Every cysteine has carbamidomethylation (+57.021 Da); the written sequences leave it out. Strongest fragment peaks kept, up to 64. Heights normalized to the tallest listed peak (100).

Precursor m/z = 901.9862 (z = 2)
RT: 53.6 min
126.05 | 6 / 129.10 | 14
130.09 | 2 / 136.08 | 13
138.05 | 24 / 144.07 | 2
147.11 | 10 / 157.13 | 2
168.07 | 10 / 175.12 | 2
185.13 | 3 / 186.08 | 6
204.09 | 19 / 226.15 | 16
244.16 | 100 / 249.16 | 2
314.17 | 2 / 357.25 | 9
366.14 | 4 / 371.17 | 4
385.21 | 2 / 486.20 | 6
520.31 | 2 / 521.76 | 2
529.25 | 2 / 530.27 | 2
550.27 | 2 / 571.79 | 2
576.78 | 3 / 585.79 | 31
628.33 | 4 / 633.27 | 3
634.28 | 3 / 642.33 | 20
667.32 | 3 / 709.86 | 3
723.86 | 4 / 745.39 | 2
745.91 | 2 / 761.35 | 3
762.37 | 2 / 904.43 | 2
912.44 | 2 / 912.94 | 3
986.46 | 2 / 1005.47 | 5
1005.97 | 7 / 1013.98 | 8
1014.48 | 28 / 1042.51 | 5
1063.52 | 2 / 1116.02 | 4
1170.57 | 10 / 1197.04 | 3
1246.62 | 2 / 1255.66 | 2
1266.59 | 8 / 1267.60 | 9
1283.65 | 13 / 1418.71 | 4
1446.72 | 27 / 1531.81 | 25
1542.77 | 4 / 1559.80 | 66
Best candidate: LAEAGSEREVQLYIPK, 0.99
Modified residues: none
Formula: C80H131N21O26
Theoretical neutral mass: 1801.9574 Da
Error: +0.2 ppm
Intensity explained: 65%
Interpreted peaks:
126.05 | 6 <none> / 129.10 | 14 <y1-18>
130.09 | 2 <y1-17> / 136.08 | 13 <imm Y>
138.05 | 24 <none> / 144.07 | 2 <none>
147.11 | 10 <y1> / 157.13 | 2 <a2>
168.07 | 10 <none> / 175.12 | 2 <none>
185.13 | 3 <b2> / 186.08 | 6 <none>
204.09 | 19 <none> / 226.15 | 16 <y2-18>
244.16 | 100 <y2> / 249.16 | 2 <none>
314.17 | 2 <b3> / 357.25 | 9 <y3>
366.14 | 4 <none> / 371.17 | 4 <none>
385.21 | 2 <b4> / 486.20 | 6 <none>
520.31 | 2 <y4> / 521.76 | 2 <b10^2+>
529.25 | 2 <none> / 530.27 | 2 <none>
550.27 | 2 <none> / 571.79 | 2 <none>
576.78 | 3 <b11-18^2+> / 585.79 | 31 <b11^2+>
628.33 | 4 <none> / 633.27 | 3 <none>
634.28 | 3 <none> / 642.33 | 20 <b12^2+>
667.32 | 3 <none> / 709.86 | 3 <none>
723.86 | 4 <b13^2+> / 745.39 | 2 <none>
745.91 | 2 <none> / 761.35 | 3 <none>
762.37 | 2 <none> / 904.43 | 2 <none>
912.44 | 2 <none> / 912.94 | 3 <none>
986.46 | 2 <none> / 1005.47 | 5 <none>
1005.97 | 7 <none> / 1013.98 | 8 <none>
1014.48 | 28 <none> / 1042.51 | 5 <b10>
1063.52 | 2 <none> / 1116.02 | 4 <none>
1170.57 | 10 <b11> / 1197.04 | 3 <none>
1246.62 | 2 <none> / 1255.66 | 2 <a12>
1266.59 | 8 <none> / 1267.60 | 9 <none>
1283.65 | 13 <b12> / 1418.71 | 4 <none>
1446.72 | 27 <b13> / 1531.81 | 25 <a14>
1542.77 | 4 <b14-17> / 1559.80 | 66 <b14>

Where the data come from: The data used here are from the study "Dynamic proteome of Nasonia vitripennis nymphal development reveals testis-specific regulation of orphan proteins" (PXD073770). Organism of origin: Nasonia vitripennis. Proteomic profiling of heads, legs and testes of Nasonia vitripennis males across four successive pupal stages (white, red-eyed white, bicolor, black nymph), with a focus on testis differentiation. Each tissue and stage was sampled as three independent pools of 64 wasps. The proteins were cleaved with trypsin. The experiment used Q Exactive HF as its mass spectrometer.